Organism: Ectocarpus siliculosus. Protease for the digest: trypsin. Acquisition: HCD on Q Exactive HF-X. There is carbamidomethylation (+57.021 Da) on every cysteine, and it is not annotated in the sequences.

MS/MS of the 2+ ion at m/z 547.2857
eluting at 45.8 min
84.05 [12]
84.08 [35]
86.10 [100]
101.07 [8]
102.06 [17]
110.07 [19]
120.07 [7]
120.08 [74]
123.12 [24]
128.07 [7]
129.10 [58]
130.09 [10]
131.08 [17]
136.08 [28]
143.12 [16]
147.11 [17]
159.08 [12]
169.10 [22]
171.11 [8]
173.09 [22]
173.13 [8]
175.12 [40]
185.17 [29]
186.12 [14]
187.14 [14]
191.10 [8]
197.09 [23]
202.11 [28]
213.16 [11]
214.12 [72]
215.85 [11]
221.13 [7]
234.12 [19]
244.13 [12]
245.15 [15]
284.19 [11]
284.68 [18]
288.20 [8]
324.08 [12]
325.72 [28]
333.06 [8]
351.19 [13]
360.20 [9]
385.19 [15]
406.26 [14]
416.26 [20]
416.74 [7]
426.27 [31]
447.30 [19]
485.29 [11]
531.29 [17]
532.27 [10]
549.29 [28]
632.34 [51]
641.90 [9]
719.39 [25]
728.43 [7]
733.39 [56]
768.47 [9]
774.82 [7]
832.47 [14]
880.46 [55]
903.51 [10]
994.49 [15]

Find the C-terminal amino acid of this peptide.
The residue is arginine (R).

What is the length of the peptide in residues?
9 residues in total.

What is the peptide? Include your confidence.
VNFTTDQLR
Estimated confidence: firm, 99%

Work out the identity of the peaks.
- 175.12: y1
- 288.20: y2
- 416.26: y3
- 531.29: y4
- 632.34: y5
- 733.39: y6
- 880.46: y7
- 994.49: y8
- 214.12: b2
- 197.09: b2-NH3
- 186.12: a2
- 84.05: imm. Q-NH3
- 86.10: imm. L/I
- 101.07: imm. Q
- 120.08: imm. F

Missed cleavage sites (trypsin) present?
No missed sites.

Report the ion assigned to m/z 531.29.
mz=531.29; ion=y4; description=the last 4 residues (DQLR), charge 1+

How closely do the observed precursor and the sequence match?
Calculation gives m/z 547.2855, hence an error of +0.4 ppm.